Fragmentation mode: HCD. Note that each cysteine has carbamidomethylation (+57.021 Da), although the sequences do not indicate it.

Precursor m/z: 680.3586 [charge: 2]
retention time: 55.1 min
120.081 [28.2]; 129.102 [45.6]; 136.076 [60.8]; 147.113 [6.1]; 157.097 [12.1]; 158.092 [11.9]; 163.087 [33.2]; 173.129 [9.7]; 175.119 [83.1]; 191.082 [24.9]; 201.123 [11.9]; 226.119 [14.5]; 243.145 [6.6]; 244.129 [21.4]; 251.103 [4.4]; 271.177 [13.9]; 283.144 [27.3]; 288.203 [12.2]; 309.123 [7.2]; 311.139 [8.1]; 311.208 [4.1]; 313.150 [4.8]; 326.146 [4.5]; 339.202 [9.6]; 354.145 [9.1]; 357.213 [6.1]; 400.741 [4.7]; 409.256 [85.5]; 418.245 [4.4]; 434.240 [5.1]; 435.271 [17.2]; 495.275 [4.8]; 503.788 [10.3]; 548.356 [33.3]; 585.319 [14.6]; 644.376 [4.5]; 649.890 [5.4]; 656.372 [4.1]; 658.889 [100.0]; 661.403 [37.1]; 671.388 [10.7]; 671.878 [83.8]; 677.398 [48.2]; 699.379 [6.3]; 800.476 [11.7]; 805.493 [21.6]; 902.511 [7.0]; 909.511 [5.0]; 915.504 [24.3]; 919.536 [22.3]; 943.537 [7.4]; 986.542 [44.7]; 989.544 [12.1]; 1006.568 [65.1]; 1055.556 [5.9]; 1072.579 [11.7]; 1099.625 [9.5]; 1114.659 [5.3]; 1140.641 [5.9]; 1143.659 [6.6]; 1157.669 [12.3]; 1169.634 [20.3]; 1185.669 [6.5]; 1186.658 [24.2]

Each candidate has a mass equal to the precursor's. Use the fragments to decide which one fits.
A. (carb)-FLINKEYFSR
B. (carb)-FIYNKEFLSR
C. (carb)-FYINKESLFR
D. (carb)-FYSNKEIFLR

D fits best. b and y ions matched in the spectrum: 4 for A, 4 for B, 8 for C and 14 for D.

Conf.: secure
Peak annotations: [(175.119, "y(1)"), (1006.568, "y(8)"), (136.076, "Y immonium"), (677.398, "y(5)"), (548.356, "y(4)"), (163.087, "a(1)"), (120.081, "F immonium"), (191.082, "b(1)"), (919.536, "y(7)"), (805.493, "y(6)"), (1169.634, "y(9)"), (435.271, "y(3)"), (585.319, "y(9)²⁺"), (271.177, "y(2)-NH3"), (288.203, "y(2)"), (989.544, "y(8)-NH3"), (158.092, "y(1)-NH3"), (503.788, "y(8)²⁺"), (339.202, "y(5)²⁺"), (354.145, "b(2)"), (902.511, "y(7)-NH3"), (243.145, "int NK"), (495.275, "y(8)-NH3²⁺"), (326.146, "a(2)"), (251.103, "int YS"), (418.245, "y(3)-NH3")]